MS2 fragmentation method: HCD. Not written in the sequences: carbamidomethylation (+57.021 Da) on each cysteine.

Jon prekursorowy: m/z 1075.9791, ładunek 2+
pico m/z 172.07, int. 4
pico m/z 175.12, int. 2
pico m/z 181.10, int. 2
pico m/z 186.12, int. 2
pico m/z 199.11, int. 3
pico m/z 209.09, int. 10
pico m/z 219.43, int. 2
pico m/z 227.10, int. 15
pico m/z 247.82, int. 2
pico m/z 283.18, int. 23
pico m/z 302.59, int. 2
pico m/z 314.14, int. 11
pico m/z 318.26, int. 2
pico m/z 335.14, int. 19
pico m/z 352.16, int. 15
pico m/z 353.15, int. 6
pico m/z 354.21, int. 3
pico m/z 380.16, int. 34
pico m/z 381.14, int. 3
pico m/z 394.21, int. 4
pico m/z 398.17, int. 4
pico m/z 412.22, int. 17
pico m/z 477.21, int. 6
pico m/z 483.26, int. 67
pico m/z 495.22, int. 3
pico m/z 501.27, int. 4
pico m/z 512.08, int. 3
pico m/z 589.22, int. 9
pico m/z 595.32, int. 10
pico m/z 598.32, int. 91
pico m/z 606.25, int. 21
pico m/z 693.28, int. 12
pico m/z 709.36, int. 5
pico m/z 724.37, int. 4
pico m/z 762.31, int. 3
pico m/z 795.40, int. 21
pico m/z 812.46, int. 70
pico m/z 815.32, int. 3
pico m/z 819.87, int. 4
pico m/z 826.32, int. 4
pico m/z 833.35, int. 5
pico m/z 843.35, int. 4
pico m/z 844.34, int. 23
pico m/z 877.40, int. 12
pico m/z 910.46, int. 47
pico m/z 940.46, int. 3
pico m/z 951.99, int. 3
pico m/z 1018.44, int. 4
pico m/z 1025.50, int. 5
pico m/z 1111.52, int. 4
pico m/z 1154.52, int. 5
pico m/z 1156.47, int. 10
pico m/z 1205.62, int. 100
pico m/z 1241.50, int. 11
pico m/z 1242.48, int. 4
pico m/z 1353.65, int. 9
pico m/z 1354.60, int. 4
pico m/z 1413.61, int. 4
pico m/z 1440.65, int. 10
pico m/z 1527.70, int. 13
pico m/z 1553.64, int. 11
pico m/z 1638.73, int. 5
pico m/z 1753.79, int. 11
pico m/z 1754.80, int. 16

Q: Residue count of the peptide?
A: 21 amino acid residues.

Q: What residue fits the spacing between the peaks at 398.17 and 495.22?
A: The gap is 97.05, which matches proline (P), residue mass 97.05.

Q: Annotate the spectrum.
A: int GN (172.07), int GK (186.12), a(2) (199.11), b(2)-H2O (209.09), b(2) (227.10), int PGK (283.18), int PES (314.14), b(4)-H2O (380.16), b(4)-NH3 (381.14), b(4) (398.17), int PGKE (412.22), b(5)-H2O (477.21), y(5)-H2O (483.26), b(5) (495.22), y(5) (501.27), y(6) (598.32), b(6)-H2O (606.25), b(7)-H2O (693.28), y(7)-NH3 (709.36), y(8)-H2O (795.40), y(16)-H2O 2+ (819.87), y(17) 2+ (877.40), y(9) (910.46), b(20) 2+ (1018.44), y(10) (1025.50), y(11) (1154.52), b(12) (1241.50), y(13) (1353.65), y(14) (1440.65), y(15) (1527.70), b(15) (1553.64), y(16)-H2O (1638.73), y(17) (1753.79), y(17) isotope (1754.80)

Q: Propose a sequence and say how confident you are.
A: EPGNPESSAQEDPSQPGKEAP
Estimated confidence: 99%

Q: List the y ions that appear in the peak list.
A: y5, y6, y9, y10, y11, y13, y14, y15 and y17.

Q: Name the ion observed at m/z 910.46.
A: The identity of the m/z 910.46 peak is y(9): the last 9 residues (PSQPGKEAP), charge 1+.